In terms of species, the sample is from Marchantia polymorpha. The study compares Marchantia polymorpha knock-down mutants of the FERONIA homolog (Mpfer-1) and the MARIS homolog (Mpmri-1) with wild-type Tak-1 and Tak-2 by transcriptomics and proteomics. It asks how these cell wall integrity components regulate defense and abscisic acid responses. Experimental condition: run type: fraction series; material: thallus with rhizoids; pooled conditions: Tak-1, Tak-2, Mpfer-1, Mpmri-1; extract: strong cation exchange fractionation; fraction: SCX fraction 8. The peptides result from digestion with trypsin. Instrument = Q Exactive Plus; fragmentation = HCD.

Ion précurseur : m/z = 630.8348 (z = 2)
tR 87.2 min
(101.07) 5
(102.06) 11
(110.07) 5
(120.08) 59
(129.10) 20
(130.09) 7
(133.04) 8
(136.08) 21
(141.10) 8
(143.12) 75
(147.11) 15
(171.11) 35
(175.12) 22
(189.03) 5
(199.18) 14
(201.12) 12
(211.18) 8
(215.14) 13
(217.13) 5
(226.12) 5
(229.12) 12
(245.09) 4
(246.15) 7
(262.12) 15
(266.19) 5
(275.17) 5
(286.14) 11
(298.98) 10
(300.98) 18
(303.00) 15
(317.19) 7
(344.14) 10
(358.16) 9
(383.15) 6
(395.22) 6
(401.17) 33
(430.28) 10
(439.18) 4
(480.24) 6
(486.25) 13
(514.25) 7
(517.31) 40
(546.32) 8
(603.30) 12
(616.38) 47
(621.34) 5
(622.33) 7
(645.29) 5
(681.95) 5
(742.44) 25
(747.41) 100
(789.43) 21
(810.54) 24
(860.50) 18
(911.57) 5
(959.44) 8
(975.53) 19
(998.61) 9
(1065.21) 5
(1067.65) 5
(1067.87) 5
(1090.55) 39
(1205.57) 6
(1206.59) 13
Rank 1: GIDDIMVSLAAR - 0.99
Mods: none
Formula: C53H93N15O18S
Theoretical neutral mass: 1259.6544 Da
Explained intensity: 53%
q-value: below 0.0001
Source protein: Ferredoxin--NADP reductase, chloroplastic (AXG93_3612s1120, A0A176WBD1)
Species: Marchantia polymorpha
Ion assignments:
143.12,a2
171.11,b2
175.12,y1
201.12,SL internal
229.12,ID internal
246.15,y2
286.14,b3
317.19,y3
344.14,IDD internal
383.15,b4-H2O
401.17,b4
430.28,y4
486.25,a5
514.25,b5
517.31,y5
616.38,y6
645.29,b6
747.41,y7
860.50,y8
975.53,y9
1090.55,y10